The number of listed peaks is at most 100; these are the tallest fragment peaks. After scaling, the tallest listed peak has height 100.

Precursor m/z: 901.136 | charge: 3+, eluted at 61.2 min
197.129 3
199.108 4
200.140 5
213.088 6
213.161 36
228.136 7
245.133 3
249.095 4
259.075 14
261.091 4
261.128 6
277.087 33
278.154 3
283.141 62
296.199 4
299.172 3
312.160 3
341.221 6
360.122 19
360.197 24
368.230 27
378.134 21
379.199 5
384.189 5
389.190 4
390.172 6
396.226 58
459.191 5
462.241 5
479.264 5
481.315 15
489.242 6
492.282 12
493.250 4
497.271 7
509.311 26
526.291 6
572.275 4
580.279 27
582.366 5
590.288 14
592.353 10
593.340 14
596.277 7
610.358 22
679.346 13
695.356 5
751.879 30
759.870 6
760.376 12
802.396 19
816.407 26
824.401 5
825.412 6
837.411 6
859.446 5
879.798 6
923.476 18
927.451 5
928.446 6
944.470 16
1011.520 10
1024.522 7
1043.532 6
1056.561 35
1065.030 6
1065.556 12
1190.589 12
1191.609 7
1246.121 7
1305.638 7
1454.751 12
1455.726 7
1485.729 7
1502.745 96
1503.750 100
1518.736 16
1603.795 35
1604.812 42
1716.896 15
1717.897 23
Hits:
  VLM(+15.99)ETPANLLTPTNFVQHVSSQMK 0.99
Modifications: oxidation on M3; Elemental formula: C118H193N31O37S2; Calculated mass: 2700.3615 Da; Share of listed intensity explained: 71%; Backbone bonds with an ion: 15 of 23; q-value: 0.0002; Protein match: Cytosol aminopeptidase (lap, Q5V9F0); Species: Dictyostelium discoideum; Neutral mass: 2700.386 Da; Order not shown by the fragments: V1-L2, P6-L9, P12-N14, S21-Q22, M23-K24
Assigned peaks:
  278.154 y(2)
  493.250 y(4)
  580.279 y(5)
  679.346 y(6)
  816.407 y(7)
  944.470 y(8)
  1043.532 y(9)
  1190.589 y(10)
  1502.745 y(13)
  751.879 y(13)^2+
  1603.795 y(14)
  802.396 y(14)^2+
  1716.896 y(15)
  1056.561 y(19)^2+
  213.161 b(2)
  360.197 b(3)
  489.242 b(4)
  590.288 b(5)
  261.128 y(2)-17
  389.190 y(3)-17
  927.451 y(8)-17
  1485.729 y(13)-17
  296.199 b(3)-64
  526.291 b(5)-64
  572.275 b(5)-18
  879.798 parent-64^3+
  283.141 PAN internal
  299.172 ANL internal
  341.221 NLL internal
  360.122 M(+15.99)ET-18 internal
  378.134 M(+15.99)ET internal
  384.189 TPAN internal
  390.172 LM(+15.99)E internal
  396.226 PANL internal
  462.241 TNFV internal
  509.311 PANLL internal
  610.358 PANLLT internal
  1503.750 y(13) 13C
  1604.812 y(14) 13C
  1717.897 y(15) 13C

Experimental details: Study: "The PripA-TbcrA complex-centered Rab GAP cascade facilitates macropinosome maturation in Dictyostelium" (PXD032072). The sample comes from Dictyostelium discoideum. Peptides were generated by digestion with trypsin. Setup: Q Exactive, HCD.